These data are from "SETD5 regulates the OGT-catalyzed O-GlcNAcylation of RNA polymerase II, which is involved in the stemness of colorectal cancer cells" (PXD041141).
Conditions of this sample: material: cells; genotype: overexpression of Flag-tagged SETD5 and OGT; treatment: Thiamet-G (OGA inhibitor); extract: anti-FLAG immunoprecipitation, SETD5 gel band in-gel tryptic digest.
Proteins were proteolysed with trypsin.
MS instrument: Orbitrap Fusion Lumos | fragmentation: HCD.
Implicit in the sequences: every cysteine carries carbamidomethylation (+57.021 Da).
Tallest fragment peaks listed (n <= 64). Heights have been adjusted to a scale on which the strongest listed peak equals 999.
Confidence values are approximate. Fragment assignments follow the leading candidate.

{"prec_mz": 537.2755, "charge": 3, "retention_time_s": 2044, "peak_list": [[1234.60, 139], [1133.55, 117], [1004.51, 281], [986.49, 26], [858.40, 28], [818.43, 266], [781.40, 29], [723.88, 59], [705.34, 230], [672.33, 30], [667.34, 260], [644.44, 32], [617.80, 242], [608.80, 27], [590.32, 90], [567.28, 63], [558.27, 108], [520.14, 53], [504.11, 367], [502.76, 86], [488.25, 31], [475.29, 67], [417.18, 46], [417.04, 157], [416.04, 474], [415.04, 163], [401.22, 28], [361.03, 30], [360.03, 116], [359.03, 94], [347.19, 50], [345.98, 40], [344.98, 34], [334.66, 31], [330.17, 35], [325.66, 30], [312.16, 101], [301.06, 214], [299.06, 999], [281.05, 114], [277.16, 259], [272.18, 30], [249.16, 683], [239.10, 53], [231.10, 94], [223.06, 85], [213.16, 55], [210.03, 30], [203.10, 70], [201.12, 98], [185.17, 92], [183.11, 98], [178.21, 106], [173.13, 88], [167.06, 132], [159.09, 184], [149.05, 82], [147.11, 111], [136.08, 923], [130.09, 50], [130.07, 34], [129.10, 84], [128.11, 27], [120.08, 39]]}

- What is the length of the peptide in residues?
  Number of residues: 13.

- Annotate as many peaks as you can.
  - 129.10: y1-18
- 130.09: y1-17
- 136.08: imm Y
- 147.11: y1
- 159.09: imm W
- 173.13: internal-VT-28
- 183.11: internal-VT-18
- 185.17: internal-LV-28
- 201.12: internal-VT
- 203.10: internal-TE-28
- 213.16: internal-LV
- 231.10: internal-TE
- 249.16: a2
- 277.16: b2
- 330.17: y3-17
- 347.19: y3
- 417.18: internal-TEW
- 475.29: y4
- 502.76: y8^2
- 558.27: y9-18^2
- 567.28: y9^2
- 590.32: y5
- 608.80: y10-18^2
- 617.80: y10^2
- 667.34: y11^2
- 705.34: y6
- 723.88: y12^2
- 818.43: y7
- 986.49: y8-18
- 1004.51: y8
- 1133.55: y9
- 1234.60: y10

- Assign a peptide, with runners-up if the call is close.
  YLVTEWLN[+0.9840]DKAEK (firm)

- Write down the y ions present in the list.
  y1, y3, y4, y5, y6, y7, y8, y9, y10, y11 and y12.

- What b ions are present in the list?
  b2.

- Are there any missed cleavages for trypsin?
  Missed after K10; count 1.